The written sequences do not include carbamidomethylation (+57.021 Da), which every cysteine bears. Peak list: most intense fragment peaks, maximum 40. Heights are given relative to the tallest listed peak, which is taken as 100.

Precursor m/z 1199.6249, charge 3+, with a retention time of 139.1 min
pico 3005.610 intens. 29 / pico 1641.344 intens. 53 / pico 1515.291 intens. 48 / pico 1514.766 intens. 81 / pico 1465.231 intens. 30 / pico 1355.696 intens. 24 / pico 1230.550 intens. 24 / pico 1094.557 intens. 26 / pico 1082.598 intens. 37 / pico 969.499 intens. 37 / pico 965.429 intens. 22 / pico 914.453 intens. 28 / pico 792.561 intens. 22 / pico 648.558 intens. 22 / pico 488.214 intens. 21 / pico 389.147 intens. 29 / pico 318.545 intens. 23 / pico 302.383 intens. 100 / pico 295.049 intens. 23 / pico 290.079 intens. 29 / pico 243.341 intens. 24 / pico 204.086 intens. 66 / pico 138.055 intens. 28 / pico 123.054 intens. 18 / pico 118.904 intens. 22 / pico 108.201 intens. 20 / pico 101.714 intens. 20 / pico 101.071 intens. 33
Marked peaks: 1082.598 [y10]; 1355.696 [y13]; 1094.557 [y20++]; 969.499 [b10]; 101.071 [Imm-Q]
What it could be: {"STQPGVIASQVLDLRDDEFAVSSVLASDVIHATR": "60%"}
Precursor neutral mass: 3595.853 Da

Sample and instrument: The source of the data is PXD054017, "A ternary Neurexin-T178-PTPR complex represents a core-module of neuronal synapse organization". Organisms in this study: Mus musculus and Rattus norvegicus. Sample conditions: material: brain membrane fraction; treatment: none (input membranes); method: Q Exactive HF-X, HCD top25. The peptides result from digestion with trypsin. Fragmentation by HCD.